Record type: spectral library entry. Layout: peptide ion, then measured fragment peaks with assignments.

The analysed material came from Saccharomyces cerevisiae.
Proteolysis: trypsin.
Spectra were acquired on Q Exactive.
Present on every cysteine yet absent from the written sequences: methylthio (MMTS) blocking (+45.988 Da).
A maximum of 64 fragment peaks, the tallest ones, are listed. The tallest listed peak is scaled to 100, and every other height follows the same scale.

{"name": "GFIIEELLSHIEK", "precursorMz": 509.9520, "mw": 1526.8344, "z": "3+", "msms": [[120.08, 100, "F immonium"], [130.09, 9, "y1-NH3+"], [136.08, 15], [147.11, 12, "y1+"], [177.10, 75, "a2+"], [199.18, 60, "int. II-CO"], [205.10, 27, "b2+"], [215.14, 30, "int. IE-CO"], [227.18, 13, "int. II"], [243.13, 14, "int. IE"], [276.15, 10, "y2+"], [283.14, 18], [311.14, 37], [318.18, 11, "b3+"], [351.21, 12], [485.26, 10, "int. IIEE"], [605.84, 10, "y10++"], [613.33, 17, "y5+"], [726.41, 32, "y6+"], [839.50, 12, "y7+"], [968.53, 14, "y8+"], [1097.57, 37, "y9+"]]}
Reliability: 99%